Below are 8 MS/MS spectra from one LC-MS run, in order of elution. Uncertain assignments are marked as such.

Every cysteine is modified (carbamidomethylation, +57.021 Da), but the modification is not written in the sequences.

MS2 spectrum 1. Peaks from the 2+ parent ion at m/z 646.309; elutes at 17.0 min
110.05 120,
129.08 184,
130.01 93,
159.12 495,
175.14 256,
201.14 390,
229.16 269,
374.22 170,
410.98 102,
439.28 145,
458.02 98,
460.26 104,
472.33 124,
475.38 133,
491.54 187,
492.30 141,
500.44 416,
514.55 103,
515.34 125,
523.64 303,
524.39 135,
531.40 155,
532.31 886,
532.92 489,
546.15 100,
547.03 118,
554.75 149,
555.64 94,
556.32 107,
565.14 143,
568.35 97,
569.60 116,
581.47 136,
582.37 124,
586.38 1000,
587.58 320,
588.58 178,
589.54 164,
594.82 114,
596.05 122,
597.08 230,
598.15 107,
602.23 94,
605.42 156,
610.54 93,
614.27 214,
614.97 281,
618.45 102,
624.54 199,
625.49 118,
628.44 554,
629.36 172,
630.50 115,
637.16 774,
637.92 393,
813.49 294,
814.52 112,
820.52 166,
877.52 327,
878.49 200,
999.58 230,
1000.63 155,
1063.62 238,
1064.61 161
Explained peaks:
175.14  y1
374.22  y3
586.38  y5
820.52  y7
410.98  y7^2
877.52  y8
439.28  y8^2
1063.62  y9
532.31  y9^2
229.16  b2
568.35  y5-18
201.14  a2
472.33  b4 or y4-17
637.16  precursor-18^2
159.12  imm(W)
878.49  y8 iso1
1064.61  y9 iso1
Candidate: VEWGSM(+15.99)PDAKR
Est. probability: 85%
Molecular formula: C55H86N16O18S | Theoretical neutral mass: 1290.6027 Da | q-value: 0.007

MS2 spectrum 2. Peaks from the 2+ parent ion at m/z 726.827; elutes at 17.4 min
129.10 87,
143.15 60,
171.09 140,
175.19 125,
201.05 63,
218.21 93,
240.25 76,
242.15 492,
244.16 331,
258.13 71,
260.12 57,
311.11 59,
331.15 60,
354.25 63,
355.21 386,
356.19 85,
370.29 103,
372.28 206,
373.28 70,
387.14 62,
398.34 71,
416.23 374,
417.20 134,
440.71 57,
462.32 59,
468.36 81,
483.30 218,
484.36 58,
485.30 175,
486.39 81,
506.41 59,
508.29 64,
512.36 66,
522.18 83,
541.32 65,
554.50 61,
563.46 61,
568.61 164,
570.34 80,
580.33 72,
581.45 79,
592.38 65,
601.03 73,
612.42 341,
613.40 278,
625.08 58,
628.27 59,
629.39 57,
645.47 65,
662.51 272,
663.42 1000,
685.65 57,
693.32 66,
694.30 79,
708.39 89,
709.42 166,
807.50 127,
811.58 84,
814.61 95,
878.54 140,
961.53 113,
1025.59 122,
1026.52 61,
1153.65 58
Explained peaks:
175.19  y1
693.32  y5
807.50  y6
878.54  y7
1025.59  y8
1153.65  y9
171.09  b2
628.27  b6-18
143.15  a2
1026.52  y8 iso1
Candidate: VAEQM(+15.99)ANEM(+15.99)LER
Est. probability: 90%
Molecular formula: C57H97N17O23S2 | Theoretical neutral mass: 1451.6385 Da | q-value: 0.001

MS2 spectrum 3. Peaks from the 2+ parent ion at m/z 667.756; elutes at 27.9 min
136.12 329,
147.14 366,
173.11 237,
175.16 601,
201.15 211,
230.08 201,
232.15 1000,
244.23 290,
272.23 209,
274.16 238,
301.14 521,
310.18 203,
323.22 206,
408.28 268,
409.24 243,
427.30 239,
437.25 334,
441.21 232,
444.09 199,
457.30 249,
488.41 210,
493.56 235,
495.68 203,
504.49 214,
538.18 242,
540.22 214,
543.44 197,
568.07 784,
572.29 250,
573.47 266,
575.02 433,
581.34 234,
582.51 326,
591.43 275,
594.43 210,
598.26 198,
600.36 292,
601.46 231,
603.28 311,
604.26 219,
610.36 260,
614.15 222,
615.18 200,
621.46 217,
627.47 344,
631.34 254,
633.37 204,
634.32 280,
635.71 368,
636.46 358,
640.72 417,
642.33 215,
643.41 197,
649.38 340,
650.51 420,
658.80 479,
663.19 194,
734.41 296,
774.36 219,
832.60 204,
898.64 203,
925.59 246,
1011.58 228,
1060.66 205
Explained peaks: no assignments
Candidate: unassigned

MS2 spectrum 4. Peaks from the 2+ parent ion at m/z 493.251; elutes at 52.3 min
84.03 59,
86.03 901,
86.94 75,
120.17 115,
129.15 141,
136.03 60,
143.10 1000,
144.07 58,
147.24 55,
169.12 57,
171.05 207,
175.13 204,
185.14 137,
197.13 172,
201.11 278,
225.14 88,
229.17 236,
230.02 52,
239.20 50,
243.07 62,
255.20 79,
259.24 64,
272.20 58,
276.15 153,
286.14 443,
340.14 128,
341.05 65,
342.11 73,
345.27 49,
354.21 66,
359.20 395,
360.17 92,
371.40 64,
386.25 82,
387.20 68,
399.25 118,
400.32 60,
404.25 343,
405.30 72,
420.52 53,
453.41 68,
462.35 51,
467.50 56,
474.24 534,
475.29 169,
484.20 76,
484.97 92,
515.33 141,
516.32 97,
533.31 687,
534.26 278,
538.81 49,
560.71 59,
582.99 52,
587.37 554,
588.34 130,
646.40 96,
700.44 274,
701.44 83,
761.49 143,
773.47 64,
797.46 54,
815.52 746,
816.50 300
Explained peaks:
175.13  y1
276.15  y2
404.25  y3
533.31  y4
646.40  y5
761.49  y6
225.14  b2
340.14  b3
259.24  y2-17
386.25  y3-18
515.33  y4-18
84.03  a1
197.13  a2
86.03  imm(L/I)
405.30  y3 iso1
534.26  y4 iso1
Candidate: (-17.03)-QLDLEQTR
Est. probability: 95%
Molecular formula: C41H68N12O16 | Theoretical neutral mass: 984.4876 Da | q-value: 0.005

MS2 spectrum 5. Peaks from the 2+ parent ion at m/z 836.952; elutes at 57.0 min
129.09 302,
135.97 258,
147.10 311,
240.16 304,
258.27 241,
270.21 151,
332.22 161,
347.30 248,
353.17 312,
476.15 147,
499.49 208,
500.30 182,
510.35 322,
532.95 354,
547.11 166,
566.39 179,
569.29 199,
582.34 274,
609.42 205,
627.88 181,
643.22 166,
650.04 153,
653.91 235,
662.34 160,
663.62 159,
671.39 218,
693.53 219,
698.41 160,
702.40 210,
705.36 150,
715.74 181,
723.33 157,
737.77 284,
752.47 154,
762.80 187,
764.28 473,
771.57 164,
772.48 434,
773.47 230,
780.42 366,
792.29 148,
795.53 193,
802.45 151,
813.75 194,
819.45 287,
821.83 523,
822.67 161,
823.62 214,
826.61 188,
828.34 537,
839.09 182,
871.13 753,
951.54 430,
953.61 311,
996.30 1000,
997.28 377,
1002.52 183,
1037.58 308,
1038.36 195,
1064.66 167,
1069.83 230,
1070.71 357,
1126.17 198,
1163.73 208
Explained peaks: no assignments
Candidate: unknown

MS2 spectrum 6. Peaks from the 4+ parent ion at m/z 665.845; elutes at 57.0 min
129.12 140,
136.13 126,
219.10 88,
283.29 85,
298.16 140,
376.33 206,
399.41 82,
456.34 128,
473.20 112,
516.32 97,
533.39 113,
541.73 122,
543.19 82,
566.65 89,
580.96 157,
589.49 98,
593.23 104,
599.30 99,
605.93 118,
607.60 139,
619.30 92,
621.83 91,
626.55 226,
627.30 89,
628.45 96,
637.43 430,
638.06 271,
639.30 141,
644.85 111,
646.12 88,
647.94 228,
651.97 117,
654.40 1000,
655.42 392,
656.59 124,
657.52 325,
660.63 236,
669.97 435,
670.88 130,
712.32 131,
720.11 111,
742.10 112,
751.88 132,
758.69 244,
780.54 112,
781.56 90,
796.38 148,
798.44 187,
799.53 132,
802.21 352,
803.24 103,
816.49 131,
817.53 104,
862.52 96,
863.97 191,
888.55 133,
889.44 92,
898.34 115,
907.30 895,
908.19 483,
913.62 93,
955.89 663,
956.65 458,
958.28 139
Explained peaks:
628.45  y12^2
758.69  y14^2
802.21  y15^2
907.30  y17^2
955.89  y18^2
637.43  y18^3
669.97  y19^3
654.40  b6
376.33  b7^2
621.83  b12^2
136.13  imm(Y)
655.42  b6 iso1
Candidate: ERVTPAPPPISPYYYEAGGAGGVRR
Est. probability: 60%

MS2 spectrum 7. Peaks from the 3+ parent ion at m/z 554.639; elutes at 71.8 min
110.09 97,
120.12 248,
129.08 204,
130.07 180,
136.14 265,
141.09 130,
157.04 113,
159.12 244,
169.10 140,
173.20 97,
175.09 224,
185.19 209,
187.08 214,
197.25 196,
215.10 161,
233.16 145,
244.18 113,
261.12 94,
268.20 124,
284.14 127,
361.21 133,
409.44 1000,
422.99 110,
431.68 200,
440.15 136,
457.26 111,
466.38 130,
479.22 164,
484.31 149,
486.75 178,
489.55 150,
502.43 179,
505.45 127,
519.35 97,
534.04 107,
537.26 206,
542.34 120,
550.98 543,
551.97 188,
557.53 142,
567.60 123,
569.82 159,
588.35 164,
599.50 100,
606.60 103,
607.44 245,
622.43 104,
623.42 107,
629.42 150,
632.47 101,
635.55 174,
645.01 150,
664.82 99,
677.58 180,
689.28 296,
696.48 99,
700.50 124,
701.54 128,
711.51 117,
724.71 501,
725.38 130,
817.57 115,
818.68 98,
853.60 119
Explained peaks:
175.09  y1
817.57  y6
409.44  y6^2
502.43  y8^2
550.98  y9^2
607.44  y10^2
724.71  y12^2
215.10  b2
268.20  b3-18
187.08  a2
120.12  imm(F)
136.14  imm(Y)
Candidate: LTAYLPADPEIFRR
Est. probability: 98%
Molecular formula: C77H120N20O21 | Theoretical neutral mass: 1660.8937 Da | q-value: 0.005

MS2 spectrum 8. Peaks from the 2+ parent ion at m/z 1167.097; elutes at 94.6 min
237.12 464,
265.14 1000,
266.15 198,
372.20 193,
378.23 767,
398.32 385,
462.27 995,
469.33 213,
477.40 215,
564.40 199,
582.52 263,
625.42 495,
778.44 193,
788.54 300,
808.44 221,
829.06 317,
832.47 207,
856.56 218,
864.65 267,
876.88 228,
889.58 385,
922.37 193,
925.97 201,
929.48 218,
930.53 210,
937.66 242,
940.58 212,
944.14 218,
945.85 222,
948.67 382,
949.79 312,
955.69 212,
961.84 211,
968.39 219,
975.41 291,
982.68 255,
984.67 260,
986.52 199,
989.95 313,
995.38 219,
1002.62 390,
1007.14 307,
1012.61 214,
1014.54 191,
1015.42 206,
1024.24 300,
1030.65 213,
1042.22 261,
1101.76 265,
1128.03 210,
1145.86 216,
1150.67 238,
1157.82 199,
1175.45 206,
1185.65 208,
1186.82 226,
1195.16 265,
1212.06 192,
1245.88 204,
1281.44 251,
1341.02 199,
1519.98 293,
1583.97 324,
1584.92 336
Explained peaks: no assignments
Candidate: not identified

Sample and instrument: The sample material stems from Toxoplasma gondii. Cryo-EM structures of the Toxoplasma gondii conoid complexes were determined and conoid proteins identified. Proteomics of isolated conoid preparations (gel-separated, pooled sections) supported protein identification; a single run is deposited. The protein sample was treated with trypsin for digestion. MS/MS acquired on Orbitrap Eclipse. Low-resolution MS/MS; allow 0.5 m/z on fragment masses.